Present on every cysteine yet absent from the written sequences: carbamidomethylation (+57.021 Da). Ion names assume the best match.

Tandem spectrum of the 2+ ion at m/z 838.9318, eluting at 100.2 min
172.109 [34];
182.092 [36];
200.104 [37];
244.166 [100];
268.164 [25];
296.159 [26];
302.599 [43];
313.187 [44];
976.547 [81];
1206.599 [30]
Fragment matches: {"244.166": "y2", "976.547": "y8", "1206.599": "y10", "200.104": "b2", "313.187": "b3", "182.092": "b2-H2O", "296.159": "b3-NH3", "172.109": "a2"}
Call: QAIASDDPVIFFEPK
Assignment confidence: fairly confident
Mods: none
Molecular formula: C78H117N17O24
Calculated mass: 1675.8457 Da
Error: +2.0 ppm
Explained intensity: 85%
Backbone bonds with an ion: 5 of 14
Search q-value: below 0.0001
Source protein: Alpha-ketoacid dehydrogenase subunit beta (NMQ05_09280, A0ACD4B147)
Residues: 160-174
Neutral mass: 1675.849 Da
Stretches of unproven order: Q1-A2, A4-S5, P8-E13, P14-K15

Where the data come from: The sample comes from Microbacterium sp. Sample conditions: strain: Viu2A. For digestion, trypsin was used. Spectra from Q Exactive HF.